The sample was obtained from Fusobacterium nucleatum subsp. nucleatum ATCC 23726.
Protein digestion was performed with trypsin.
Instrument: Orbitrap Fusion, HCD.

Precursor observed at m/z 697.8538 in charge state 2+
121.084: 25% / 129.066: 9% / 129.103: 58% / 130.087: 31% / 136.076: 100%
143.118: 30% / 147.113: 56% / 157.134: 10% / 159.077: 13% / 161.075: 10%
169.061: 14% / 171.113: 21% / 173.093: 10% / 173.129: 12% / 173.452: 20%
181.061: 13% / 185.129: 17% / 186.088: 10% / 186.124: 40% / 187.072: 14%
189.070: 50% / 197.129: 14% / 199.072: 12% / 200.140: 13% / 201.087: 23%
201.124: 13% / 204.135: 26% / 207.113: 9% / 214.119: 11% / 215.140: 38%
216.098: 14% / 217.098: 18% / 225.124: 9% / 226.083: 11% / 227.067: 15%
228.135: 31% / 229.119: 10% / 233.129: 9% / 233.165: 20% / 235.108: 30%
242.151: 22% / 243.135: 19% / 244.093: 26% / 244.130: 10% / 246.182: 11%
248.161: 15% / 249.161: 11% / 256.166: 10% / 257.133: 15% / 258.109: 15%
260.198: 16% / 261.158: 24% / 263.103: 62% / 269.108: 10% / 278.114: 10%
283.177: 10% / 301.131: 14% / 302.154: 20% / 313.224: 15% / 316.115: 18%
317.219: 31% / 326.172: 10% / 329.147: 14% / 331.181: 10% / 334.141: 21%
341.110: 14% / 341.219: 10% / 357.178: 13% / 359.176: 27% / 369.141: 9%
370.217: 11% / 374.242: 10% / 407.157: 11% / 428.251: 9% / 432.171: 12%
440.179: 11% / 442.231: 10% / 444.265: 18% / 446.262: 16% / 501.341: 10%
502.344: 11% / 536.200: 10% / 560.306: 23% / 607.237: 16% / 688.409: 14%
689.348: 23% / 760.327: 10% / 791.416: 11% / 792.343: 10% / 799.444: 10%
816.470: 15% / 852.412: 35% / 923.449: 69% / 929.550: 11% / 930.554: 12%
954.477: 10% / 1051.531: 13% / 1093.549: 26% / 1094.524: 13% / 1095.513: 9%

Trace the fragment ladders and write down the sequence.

For the precursor at m/z 697.8538 in charge state 2+, the neutral mass is 1393.693 Da.

y series, reading in from the C-terminus, initial value water plus a proton (19.018):
y1 147.113: +128.095 = K
y2 204.135: +57.022 = G
y3 317.219: +113.084 = L/I
y4 446.262: +129.043 = E
y5 560.306: +114.044 = N
y6 689.348: +129.042 = E
y7 852.412: +163.064 = Y
y8 923.449: +71.037 = A
y10 1093.549: +170.100 = a gap consistent with A + V, or G + L/I
Delta (MH+ - last y): 301.15 = residues left unassigned

b ladder as read from the N-terminus, with a proton (1.007) as the base:
b2 189.070: +188.063 = a gap consistent with G + M, or S + T
b3 302.154: +113.084 = L/I
b4 359.176: +57.022 = G

b 359.176 plus y 923.449 differs from the neutral mass plus two protons by 113.08 = L/I

These steps get as far as [gap 188.063]LGLAYENELGK, leaving the gaps open. Mass does not tell L from I, so L stands for either.

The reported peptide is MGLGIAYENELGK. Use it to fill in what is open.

188.063 Da is MG, whose residues add up to 188.062.
Peptide mass: 1393.691 Da (calculated).

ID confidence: very strong, 99%
Fragment ions: y1-H2O at 129.103, y1-NH3 at 130.087, imm Y at 136.076, y1 at 147.113, a2 at 161.075, y2-H2O at 186.124, b2 at 189.070, y2 at 204.135, internal GLG at 228.135, internal GIA at 242.151, b3 at 302.154, y3 at 317.219, a4 at 331.181, internal GLGI at 341.219, internal NEL at 357.178, b4 at 359.176, internal YEN at 407.157, y4-H2O at 428.251, y4 at 446.262, internal YENE at 536.200, y5 at 560.306, y6 at 689.348, y7 at 852.412, y8 at 923.449, y10 at 1093.549